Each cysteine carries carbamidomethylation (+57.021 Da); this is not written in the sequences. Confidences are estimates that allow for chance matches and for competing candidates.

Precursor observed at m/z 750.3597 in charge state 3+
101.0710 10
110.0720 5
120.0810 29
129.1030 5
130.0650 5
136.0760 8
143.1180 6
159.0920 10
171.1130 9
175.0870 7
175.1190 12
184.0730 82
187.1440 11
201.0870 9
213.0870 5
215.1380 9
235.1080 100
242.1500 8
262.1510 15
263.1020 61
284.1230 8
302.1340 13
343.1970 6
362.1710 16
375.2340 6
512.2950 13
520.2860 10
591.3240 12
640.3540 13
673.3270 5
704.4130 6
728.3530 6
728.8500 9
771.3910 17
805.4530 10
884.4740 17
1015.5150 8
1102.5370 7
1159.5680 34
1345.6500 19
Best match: DFVAETLQWGSMLMQHISR (90%)
Modified residues: none
Monoisotopic mass: 2248.0769 Da
Precursor error: -8.7 ppm
Explained intensity: 76%
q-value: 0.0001
Organism: Neurospora crassa
Precursor neutral mass: 2248.057 Da
Order not fixed by the main ion series: D1-F2, A4-Q8
Marked peaks:
101.0710 10 imm Q
110.0720 5 imm H
120.0810 29 imm F
129.1030 5 unassigned
130.0650 5 unassigned
136.0760 8 unassigned
143.1180 6 int VA-CO
159.0920 10 imm W
171.1130 9 int VA
175.0870 7 unassigned
175.1190 12 y1
184.0730 82 unassigned
187.1440 11 int TL-CO
201.0870 9 int AE
213.0870 5 unassigned
215.1380 9 int TL
235.1080 100 a2
242.1500 8 int LQ
262.1510 15 y2
263.1020 61 b2
284.1230 8 int AET-H2O
302.1340 13 int AET
343.1970 6 int TLQ
362.1710 16 b3
375.2340 6 y3
512.2950 13 y4
520.2860 10 unassigned
591.3240 12 unassigned
640.3540 13 y5
673.3270 5 y11²⁺
704.4130 6 unassigned
728.3530 6 y12-H2O²⁺
728.8500 9 y12-NH3²⁺
771.3910 17 y6
805.4530 10 unassigned
884.4740 17 y7
1015.5150 8 y8
1102.5370 7 y9
1159.5680 34 y10
1345.6500 19 y11

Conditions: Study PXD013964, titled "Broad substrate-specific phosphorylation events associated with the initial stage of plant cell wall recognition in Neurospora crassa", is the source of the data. Organism(s): Neurospora crassa. Digestion was done with trypsin. Instrument: Q Exactive.